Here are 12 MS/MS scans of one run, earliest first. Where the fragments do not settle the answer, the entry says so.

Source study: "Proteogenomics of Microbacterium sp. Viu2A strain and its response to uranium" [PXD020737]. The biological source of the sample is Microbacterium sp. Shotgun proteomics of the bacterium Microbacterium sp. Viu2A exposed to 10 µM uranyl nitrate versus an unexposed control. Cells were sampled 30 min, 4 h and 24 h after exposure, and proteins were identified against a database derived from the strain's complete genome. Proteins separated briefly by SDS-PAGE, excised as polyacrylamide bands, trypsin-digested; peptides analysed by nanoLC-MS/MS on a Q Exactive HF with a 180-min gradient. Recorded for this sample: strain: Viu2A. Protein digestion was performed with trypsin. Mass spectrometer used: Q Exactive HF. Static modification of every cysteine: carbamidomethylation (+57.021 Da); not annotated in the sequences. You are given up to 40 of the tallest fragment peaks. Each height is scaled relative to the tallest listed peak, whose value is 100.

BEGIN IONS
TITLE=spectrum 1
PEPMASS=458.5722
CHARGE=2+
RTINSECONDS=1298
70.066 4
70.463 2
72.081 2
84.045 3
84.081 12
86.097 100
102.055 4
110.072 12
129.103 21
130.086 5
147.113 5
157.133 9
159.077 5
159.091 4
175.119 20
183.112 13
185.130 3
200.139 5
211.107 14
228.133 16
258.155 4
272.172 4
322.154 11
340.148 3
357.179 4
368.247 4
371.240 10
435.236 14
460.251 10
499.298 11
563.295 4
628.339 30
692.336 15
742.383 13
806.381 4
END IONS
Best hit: unknown

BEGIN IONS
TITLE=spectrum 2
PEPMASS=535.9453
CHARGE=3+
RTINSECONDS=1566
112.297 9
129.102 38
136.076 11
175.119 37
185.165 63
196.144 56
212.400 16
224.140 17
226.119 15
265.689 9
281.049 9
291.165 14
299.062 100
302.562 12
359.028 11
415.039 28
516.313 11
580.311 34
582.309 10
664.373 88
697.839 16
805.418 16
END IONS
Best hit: unknown

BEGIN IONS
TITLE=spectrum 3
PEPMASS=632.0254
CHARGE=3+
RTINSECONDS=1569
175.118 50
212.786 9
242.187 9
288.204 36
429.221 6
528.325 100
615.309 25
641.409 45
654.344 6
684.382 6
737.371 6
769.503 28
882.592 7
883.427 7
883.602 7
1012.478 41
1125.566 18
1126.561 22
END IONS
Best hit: no reliable match

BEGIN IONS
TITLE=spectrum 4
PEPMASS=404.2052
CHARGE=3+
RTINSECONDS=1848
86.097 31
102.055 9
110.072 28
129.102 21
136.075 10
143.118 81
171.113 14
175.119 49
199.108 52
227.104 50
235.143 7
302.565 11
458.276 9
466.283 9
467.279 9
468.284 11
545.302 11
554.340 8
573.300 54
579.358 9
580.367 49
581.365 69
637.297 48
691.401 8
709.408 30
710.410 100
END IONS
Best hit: no reliable match

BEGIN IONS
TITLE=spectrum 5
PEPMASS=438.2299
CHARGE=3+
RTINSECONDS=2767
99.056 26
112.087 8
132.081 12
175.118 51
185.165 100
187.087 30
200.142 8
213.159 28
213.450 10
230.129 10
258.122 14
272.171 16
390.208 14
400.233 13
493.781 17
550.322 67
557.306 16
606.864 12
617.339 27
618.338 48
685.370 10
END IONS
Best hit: unidentified

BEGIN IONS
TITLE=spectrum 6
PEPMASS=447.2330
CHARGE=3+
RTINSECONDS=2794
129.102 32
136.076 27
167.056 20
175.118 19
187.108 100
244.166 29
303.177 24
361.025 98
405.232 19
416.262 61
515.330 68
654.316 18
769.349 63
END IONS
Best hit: DVDAPRDVDLPK (65%)
Fragment ions:
  187.108 a2
  769.349 b7
  129.102 y1-H2O
  244.166 y2
  654.316 b6

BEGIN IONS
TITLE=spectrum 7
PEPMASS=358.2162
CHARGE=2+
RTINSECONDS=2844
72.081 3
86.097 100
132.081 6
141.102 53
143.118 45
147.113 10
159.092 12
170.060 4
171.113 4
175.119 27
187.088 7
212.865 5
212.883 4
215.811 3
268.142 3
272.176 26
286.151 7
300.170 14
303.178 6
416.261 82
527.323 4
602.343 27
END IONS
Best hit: none found

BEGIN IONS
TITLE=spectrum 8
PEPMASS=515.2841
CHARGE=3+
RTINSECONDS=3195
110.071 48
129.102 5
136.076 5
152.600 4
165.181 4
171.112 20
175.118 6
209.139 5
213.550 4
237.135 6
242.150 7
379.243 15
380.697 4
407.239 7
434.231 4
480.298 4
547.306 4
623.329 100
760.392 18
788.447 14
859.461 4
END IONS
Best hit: unassigned

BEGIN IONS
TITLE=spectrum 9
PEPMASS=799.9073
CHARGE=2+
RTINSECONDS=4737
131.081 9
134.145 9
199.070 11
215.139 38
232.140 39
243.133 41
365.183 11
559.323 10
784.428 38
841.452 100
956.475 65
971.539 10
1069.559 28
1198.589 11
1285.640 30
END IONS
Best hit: ELPWEDALRAWGR (40%)
Fragment ions:
  243.133 b2
  232.140 y2
  215.139 a2

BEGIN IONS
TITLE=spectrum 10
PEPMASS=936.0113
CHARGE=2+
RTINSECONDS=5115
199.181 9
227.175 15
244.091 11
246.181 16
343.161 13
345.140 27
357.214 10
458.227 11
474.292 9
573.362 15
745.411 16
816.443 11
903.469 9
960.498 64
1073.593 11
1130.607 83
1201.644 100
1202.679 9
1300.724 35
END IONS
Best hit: unassigned

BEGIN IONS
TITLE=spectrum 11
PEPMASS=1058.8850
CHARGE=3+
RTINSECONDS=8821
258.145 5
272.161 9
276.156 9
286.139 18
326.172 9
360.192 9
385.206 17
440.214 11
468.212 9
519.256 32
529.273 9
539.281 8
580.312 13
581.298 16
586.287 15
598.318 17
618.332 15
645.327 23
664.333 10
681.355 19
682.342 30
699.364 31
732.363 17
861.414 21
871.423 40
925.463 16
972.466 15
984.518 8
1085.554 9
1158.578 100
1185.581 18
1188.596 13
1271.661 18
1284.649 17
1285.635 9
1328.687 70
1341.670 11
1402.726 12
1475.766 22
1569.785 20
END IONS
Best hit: unassigned

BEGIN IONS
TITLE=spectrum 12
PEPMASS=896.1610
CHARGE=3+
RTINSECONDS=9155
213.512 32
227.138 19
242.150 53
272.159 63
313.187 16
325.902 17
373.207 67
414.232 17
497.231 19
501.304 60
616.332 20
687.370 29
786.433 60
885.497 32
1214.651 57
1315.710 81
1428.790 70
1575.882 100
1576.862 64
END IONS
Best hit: SALQNAASIAALFLTTEVVVADKPEK (90%)
PTMs: none | Theoretical neutral mass: 2685.4589 Da | Residues whose order the peaks leave open: S1-L3, Q4-L12, T16-V18, P24-K26
Fragment ions:
  1575.882 y14
  1315.710 y12
  1428.790 y13
  373.207 y3
  272.159 b3
  786.433 y7
  501.304 y4
  1214.651 y11
  242.150 y4-H2O++
  885.497 y8
  687.370 y6
  616.332 y5
  497.231 b5-NH3
  414.232 int. VADK
  313.187 int. ALQ